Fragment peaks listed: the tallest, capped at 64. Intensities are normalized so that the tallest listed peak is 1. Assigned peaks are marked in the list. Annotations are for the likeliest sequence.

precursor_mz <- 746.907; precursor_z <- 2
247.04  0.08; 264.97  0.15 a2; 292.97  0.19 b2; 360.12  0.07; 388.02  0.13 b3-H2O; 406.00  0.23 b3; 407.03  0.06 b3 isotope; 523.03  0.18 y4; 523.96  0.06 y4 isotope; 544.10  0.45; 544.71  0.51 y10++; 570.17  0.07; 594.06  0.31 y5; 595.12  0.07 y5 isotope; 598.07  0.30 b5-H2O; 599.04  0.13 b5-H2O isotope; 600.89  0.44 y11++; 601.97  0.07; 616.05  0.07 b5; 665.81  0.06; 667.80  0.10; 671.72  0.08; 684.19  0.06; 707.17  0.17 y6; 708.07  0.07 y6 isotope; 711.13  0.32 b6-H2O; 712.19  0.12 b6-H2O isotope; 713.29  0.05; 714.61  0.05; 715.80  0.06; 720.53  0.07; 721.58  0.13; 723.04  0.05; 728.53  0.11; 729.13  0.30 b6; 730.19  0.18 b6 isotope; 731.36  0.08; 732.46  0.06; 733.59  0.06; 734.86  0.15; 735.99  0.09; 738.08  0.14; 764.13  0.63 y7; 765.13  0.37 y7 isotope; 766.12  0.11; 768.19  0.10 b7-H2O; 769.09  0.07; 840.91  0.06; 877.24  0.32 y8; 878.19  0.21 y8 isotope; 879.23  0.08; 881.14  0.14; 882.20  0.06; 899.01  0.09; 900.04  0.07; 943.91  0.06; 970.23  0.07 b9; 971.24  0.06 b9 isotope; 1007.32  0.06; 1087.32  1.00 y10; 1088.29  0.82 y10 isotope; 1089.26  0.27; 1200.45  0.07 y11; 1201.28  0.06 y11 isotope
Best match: EYLPILGLADFNK
Chance of being right: 99%
Modifications: none | Share of listed intensity explained: 70% | Bond coverage: 7 of 12 | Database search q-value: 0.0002 | Measured neutral mass: 1491.799 Da

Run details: Protease for the digest: trypsin. For these spectra the fragmentation method was CID. Low-resolution MS/MS; allow 0.5 m/z on fragment masses.